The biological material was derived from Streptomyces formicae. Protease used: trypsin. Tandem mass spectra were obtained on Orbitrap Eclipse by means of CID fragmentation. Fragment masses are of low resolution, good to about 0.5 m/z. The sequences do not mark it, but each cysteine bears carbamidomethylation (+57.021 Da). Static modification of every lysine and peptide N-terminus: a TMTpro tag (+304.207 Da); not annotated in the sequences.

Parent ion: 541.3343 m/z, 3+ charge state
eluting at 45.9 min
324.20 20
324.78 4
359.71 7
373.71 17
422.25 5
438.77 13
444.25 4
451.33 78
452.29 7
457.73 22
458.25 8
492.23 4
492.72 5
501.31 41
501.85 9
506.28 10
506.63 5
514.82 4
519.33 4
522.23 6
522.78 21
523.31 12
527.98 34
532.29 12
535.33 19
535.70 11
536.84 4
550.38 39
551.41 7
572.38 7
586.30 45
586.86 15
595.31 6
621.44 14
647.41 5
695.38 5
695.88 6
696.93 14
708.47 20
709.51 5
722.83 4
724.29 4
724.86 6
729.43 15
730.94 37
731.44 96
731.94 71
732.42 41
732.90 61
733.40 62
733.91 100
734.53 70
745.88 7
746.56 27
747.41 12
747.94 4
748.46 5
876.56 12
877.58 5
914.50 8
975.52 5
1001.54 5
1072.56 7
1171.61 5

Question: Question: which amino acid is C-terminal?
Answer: Residue: lysine (K).

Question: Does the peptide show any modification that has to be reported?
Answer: No, nothing to report.

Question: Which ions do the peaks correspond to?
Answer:
| m/z | ion |
|---|---|
| 324.20 | b3(2+) |
| 373.71 | b4(2+) |
| 422.25 | b5(2+) |
| 438.77 | y6(2+) |
| 451.33 | y1 |
| 452.29 | y1 iso1 |
| 457.73 | b6(2+) |
| 501.31 | b7(2+) |
| 527.98 | b8-H2O(2+) |
| 532.29 | y2-H2O |
| 535.33 | parent-H2O(3+) |
| 550.38 | y2 |
| 551.41 | y2 iso1 |
| 572.38 | y9-H2O(2+) |
| 586.30 | b9(2+) |
| 621.44 | y3 |
| 647.41 | b3 |
| 708.47 | y4 |
| 709.51 | y4 iso1 |
| 729.43 | b4-NH3 |
| 746.56 | b4 |
| 747.41 | b4 iso1 |
| 876.56 | y6 |
| 877.58 | y6 iso1 |
| 914.50 | b6 |
| 975.52 | y7 |
| 1001.54 | b7 |
| 1072.56 | b8 |
| 1171.61 | b9 |

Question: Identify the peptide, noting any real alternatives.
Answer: RGEVPASAVK
Reliability: confident, 99%
Competing matches: nothing close